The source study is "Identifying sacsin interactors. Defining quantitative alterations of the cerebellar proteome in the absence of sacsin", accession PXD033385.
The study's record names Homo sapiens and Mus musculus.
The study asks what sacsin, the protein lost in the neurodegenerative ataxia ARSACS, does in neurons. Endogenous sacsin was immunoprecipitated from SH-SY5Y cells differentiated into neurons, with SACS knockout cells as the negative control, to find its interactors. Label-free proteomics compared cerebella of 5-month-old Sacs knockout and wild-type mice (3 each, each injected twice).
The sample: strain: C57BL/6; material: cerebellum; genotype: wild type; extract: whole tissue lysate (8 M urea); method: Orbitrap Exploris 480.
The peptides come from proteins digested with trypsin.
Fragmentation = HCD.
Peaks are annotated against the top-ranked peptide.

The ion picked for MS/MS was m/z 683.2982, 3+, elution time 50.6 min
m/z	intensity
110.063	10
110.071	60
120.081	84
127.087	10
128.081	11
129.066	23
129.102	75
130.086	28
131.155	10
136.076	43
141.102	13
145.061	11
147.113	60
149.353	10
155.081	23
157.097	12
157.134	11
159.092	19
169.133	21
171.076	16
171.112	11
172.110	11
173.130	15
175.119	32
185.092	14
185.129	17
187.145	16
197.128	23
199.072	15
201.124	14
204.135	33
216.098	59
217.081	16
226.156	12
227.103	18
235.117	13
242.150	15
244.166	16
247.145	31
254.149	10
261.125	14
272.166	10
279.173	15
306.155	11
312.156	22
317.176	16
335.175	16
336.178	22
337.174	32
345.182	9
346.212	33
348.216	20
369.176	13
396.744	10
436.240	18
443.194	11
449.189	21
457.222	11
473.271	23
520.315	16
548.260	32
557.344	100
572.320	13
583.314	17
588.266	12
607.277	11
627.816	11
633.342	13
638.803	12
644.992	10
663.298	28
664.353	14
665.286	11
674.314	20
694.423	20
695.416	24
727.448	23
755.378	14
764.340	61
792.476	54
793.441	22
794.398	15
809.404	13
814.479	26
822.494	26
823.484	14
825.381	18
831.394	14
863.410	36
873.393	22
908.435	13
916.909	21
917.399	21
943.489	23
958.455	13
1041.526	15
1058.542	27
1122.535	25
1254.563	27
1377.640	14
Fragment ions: 110.07 (immonium H) | 120.08 (immonium F) | 159.09 (immonium W) | 175.12 (y1) | 199.07 (b2-NH3) | 216.10 (b2) | 449.19 (y4) | 548.26 (y5) | 663.30 (y6) | 764.34 (y7) | 863.41 (y8) | 873.39 (y15 2+) | 916.91 (y16 2+) | 1254.56 (y11)
Ranking:
* TNSPAWHDEFVTDVCNGR, 99%
Chemical formula: C87H126N26O30S
Monoisotopic mass: 2046.8854 Da
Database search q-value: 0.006
Neutral mass: 2046.873 Da
Residues the ladder does not order: T1-N2, P4-H7, D8-F10, C15-G17